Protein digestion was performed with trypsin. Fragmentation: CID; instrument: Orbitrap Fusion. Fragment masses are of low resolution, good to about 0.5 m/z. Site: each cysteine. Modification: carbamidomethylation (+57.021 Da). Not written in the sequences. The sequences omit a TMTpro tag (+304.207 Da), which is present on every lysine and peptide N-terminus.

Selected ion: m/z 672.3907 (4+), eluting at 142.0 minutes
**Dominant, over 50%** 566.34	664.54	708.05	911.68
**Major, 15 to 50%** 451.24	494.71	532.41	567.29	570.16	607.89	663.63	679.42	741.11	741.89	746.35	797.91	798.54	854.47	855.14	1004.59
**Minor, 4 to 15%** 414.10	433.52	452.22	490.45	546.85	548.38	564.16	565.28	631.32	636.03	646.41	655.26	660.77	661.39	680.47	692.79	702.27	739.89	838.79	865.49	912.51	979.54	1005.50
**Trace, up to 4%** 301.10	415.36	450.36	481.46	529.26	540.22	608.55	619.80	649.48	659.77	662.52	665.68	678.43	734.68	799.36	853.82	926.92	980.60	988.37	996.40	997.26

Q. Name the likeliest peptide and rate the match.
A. ILDKCNEIINWLDK 0.99

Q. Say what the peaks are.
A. 451.24: y1 | 452.22: y1 13C | 490.45: y5^2+ | 548.38: y2-18 | 566.34: y2 | 567.29: y2 13C | 646.41: b3 | 661.39: y3-18 | 679.42: y3 | 680.47: y3 13C | 797.91: b8^2+ | 854.47: b9^2+ | 865.49: y4 | 911.68: b10^2+ | 979.54: y5 | 980.60: y5 13C | 1004.59: b11^2+